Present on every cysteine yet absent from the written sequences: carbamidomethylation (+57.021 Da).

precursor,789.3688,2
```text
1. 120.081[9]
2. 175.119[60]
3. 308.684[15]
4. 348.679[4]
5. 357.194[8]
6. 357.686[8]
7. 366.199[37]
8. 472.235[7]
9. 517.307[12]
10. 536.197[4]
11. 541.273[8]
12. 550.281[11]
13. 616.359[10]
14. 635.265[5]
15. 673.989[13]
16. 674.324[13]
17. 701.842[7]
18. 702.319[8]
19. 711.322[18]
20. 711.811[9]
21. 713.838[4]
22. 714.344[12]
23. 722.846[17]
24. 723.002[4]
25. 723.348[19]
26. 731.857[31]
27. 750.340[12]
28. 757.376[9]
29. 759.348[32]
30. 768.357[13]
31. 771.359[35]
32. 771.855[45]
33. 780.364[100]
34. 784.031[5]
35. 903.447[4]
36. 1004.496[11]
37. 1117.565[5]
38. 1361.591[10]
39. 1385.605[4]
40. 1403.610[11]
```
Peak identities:
* 120.081 = Imm-F
* 175.119 = y1
* 472.235 = y7^2
* 536.197 = b5
* 541.273 = y9-H2O^2
* 550.281 = y9^2
* 616.359 = y4
* 635.265 = b6
* 702.319 = b12^2
* 722.846 = y12-H2O^2
* 723.348 = y12-NH3^2
* 731.857 = y12^2
* 780.364 = p-H2O^2
* 1385.605 = b12-H2O
* 1403.610 = b12
Best hit: DSFEGVPDDERRR
P(correct): 0.98
Molecular formula: C64H100N22O25
Taxon: Frankia alni
Neutral mass: 1576.723 Da

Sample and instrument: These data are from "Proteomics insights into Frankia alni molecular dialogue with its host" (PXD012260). This one is from Frankia alni ACN14a. The sample: strain: ACN14a. Enzymatic digestion was performed using trypsin. Recorded on Q Exactive.